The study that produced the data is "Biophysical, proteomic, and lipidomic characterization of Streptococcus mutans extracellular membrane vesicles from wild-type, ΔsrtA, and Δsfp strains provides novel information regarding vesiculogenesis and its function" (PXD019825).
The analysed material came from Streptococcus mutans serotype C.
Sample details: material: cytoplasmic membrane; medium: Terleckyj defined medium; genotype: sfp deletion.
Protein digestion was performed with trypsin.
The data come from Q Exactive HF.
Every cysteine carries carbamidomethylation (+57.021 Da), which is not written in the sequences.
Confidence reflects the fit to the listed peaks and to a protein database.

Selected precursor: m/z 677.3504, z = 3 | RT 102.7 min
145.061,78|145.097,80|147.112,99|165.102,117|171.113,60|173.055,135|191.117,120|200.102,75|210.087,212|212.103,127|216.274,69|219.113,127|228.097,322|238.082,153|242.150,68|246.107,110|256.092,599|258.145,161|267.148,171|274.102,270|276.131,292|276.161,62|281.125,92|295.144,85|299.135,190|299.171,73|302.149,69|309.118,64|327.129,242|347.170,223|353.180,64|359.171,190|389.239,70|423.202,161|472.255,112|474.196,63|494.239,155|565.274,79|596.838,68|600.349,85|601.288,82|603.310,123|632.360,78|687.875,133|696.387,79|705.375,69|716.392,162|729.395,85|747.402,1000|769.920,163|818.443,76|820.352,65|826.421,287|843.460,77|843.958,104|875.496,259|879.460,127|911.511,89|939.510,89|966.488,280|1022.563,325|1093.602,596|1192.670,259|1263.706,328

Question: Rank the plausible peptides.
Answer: DGTAFFQAVAFKPNFIEK
Match confidence: high
Could also be: -

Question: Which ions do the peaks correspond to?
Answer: a2 = 145.061 | y1 = 147.112 | internal AV = 171.113 | b2 = 173.055 | internal AF-CO = 191.117 | internal QA = 200.102 | internal PN = 212.103 | internal AF = 219.113 | internal AVA = 242.150 | a3 = 246.107 | b3-H2O = 256.092 | y2-H2O = 258.145 | internal FF-CO = 267.148 | b3 = 274.102 | internal FF = 295.144 | internal QAV = 299.171 | b4-H2O = 327.129 | internal FQA = 347.170 | internal PNF = 359.171 | y3 = 389.239 | internal FFQ = 423.202 | internal PNFI = 472.255 | b5-H2O = 474.196 | internal AFFQ = 494.239 | y10²⁺ = 596.838 | y11²⁺ = 632.360 | y12-NH3²⁺ = 687.875 | y12²⁺ = 696.387 | y6-H2O = 729.395 | y6 = 747.402 | y13²⁺ = 769.920 | y14²⁺ = 843.460 | y14²⁺ isotope = 843.958 | y7 = 875.496 | y8 = 1022.563 | y9 = 1093.602 | y10 = 1192.670 | y11 = 1263.706